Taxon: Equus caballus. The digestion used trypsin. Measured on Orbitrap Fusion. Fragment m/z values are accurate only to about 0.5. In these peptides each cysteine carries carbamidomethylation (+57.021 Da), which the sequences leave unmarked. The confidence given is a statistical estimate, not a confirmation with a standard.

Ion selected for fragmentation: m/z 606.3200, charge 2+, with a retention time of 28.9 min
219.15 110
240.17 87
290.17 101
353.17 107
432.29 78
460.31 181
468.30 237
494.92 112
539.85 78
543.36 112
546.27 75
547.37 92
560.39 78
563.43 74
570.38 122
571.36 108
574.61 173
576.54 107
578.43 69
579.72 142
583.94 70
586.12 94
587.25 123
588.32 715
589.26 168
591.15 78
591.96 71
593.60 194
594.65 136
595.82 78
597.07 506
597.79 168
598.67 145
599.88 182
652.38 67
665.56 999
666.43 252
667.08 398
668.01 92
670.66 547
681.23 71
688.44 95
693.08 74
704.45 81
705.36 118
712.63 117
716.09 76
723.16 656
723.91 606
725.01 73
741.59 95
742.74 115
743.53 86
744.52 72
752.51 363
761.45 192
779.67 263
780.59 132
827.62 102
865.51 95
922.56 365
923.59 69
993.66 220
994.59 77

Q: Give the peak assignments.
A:
665.56 → y5
752.51 → y6
865.51 → y7
922.56 → y8
993.66 → y9
219.15 → b2
290.17 → b3
460.31 → b5
547.37 → b6
432.29 → a5
761.45 → a8
597.07 → precursor-H2O++
666.43 → y5 isotope
923.59 → y8 isotope
994.59 → y9 isotope

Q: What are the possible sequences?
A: M(ox)AAGISLELYK - 0.99

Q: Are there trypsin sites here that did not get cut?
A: Zero.